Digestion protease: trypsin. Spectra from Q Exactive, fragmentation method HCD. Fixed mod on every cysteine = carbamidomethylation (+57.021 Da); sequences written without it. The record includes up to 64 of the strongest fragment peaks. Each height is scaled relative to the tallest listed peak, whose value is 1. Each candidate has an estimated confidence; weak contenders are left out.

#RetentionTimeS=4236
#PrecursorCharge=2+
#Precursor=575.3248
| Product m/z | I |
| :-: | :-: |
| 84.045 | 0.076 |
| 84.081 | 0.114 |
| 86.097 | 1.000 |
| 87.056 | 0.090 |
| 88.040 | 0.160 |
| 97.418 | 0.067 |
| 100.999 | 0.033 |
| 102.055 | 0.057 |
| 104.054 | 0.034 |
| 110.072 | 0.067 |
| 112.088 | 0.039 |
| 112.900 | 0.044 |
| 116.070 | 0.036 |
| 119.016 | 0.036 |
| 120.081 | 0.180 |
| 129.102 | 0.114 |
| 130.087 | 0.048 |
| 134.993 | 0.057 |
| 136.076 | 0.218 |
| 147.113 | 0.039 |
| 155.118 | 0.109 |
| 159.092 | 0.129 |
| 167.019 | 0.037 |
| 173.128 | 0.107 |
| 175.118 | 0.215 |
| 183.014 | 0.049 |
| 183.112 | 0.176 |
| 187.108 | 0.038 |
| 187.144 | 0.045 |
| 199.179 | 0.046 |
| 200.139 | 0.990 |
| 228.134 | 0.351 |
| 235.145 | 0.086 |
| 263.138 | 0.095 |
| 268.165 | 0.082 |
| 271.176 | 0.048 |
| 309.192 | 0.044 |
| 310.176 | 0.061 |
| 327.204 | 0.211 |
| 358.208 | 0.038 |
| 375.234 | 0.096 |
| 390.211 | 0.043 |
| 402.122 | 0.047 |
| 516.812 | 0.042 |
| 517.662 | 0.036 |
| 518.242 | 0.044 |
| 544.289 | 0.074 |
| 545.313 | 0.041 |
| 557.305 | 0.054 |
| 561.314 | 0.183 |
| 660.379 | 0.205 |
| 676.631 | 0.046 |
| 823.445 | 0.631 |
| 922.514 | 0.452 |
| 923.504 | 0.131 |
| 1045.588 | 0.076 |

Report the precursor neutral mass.
Take the m/z, subtract 1.00728, multiply what remains by 2, and you get 1148.635 Da.

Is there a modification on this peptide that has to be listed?
No modifications to list.

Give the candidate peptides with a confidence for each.
NLVYVWSLR, near certain, 99%

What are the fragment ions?
y1 +R: 175.12
y3 +SL: 375.23
y4 +W: 561.31
y5 +V: 660.38
y6 +Y: 823.45
y7 +V: 922.51
b2 +NL: 228.13
b3 +V: 327.20
y2-NH3: 271.18
y3-NH3: 358.21
y4-NH3: 544.29
b3-H2O: 309.19
b3-NH3: 310.18
a1: 87.06
a2: 200.14
int(VY-CO): 235.15
int(VY): 263.14
L/I immonium: 86.10
R-NH3 immonium: 112.09
Y immonium: 136.08
W immonium: 159.09

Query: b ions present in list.
b2 and b3.

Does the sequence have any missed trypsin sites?
None present.